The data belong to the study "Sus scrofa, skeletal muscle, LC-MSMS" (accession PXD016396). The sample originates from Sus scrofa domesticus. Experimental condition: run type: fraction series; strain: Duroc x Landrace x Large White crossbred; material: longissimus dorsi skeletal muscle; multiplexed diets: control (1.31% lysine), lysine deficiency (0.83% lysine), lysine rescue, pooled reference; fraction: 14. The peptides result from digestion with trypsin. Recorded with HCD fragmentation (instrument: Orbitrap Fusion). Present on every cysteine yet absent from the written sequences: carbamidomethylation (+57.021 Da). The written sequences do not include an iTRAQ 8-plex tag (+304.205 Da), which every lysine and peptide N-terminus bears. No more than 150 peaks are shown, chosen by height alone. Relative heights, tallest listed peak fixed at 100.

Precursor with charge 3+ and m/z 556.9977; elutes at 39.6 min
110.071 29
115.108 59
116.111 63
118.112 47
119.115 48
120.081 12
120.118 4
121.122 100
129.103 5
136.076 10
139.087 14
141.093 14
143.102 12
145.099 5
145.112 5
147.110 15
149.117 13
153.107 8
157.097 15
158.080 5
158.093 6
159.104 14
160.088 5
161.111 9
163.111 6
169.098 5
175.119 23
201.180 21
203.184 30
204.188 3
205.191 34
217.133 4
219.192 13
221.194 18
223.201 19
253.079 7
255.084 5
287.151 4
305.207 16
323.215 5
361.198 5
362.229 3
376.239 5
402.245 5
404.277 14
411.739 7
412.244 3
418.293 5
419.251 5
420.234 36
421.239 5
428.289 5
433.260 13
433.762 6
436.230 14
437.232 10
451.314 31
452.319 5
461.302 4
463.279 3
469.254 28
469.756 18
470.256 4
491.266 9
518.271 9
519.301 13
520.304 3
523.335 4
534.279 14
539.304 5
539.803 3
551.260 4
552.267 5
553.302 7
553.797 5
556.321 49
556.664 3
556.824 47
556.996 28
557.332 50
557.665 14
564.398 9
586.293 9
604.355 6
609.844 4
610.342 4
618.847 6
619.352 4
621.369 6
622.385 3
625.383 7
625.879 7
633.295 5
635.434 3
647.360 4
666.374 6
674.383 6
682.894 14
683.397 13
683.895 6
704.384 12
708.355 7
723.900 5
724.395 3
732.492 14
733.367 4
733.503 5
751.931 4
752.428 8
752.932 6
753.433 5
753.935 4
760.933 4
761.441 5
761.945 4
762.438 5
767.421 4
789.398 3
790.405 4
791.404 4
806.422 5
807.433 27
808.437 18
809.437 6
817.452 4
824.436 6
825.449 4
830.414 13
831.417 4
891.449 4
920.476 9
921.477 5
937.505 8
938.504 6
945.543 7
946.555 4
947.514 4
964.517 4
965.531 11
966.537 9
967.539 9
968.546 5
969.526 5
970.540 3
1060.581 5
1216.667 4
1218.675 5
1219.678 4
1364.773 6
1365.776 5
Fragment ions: y1 451.314, y2 564.398, y3 635.434, y4 732.492, y8++ 625.383, b1 420.234, b2 519.301, b3 666.374, b4++ 411.739, b5 937.505, b5++ 469.254, b7++ 553.302, b8 1218.675, b8++ 609.844, b5-NH3 920.476, prec+++ 556.996, VFRD internal 518.271, reporter ion 115.108, reporter ion 116.111, reporter ion 118.112, reporter ion 119.115, reporter ion 120.118, reporter ion 121.122, b4++ iso1 412.244, b1 iso1 421.239, y1 iso1 452.319, b5++ iso1 469.756, b5++ iso2 470.256, b2 iso1 520.304, prec+++ iso1 557.332, prec+++ iso2 557.665, b8++ iso1 610.342, y8++ iso1 625.879, b5-NH3 iso1 921.477, b5 iso1 938.504, b8 iso1 1219.678
Peptide call: DVFRDPALK (prob. 99%)
Mods: only the fixed ones; Formula: C62[13C]14H125N19[15N]2O20; Calculated mass: 1667.9820 Da; Error: -6.4 ppm; Intensity explained: 40%; Cleavages seen: 8 of 8; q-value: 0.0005; Observed mass: 1667.971 Da